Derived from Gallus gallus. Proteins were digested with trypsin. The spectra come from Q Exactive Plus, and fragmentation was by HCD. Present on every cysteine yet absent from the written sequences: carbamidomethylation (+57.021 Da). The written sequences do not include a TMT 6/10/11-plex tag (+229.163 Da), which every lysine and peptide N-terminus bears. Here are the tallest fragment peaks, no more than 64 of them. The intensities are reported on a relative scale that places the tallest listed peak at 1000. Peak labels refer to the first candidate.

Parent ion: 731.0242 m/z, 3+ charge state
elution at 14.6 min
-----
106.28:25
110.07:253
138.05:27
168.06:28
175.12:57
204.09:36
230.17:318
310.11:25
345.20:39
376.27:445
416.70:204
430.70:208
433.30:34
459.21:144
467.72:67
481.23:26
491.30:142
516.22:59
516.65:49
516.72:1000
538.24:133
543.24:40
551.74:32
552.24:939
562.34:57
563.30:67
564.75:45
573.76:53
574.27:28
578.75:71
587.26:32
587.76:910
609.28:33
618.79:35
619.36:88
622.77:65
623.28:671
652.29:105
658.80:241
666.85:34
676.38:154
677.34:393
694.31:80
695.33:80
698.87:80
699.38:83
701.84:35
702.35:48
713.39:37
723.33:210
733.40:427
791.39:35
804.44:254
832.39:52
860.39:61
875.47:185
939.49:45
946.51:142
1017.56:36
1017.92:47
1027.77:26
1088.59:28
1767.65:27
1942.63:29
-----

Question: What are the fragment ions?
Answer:
  516.72 b7++
  552.24 b8++
  587.76 b9++
  623.28 b10++
  376.27 y1+
  733.40 y6+
  230.17 intact tag
  804.44 y7+
  110.07 immonium H
  658.80 b11++
  723.33 b4+
  430.70 b5++
  875.47 y8+
  676.38 y5+
  459.21 b6++
  491.30 y2+
  946.51 y9+
  652.29 b3+
  619.36 y4+
  694.31 b12++
  578.75 b9-H2O++
  860.39 b5+
  562.34 y3+
  832.39 a5+
  543.24 b8-H2O++
  345.20 b1+
  1017.56 y10+
  1088.59 y11+
  310.11 int(HGD)

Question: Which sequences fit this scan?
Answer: DFCAHGDAAAAAAGGGADK
Conf.: firm

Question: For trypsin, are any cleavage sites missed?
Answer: No site was missed.

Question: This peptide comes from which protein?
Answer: Integrator complex subunit 5 (INTS5, A0A8V0X0V3), residues 232 to 250.

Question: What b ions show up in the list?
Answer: b1, b3, b4, b5, b6, b7, b8, b9, b10, b11 and b12.

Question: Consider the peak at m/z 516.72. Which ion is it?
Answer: The peak at m/z 516.72 belongs to b7++, i.e. the first 7 residues (DFCAHGD), charge 2+.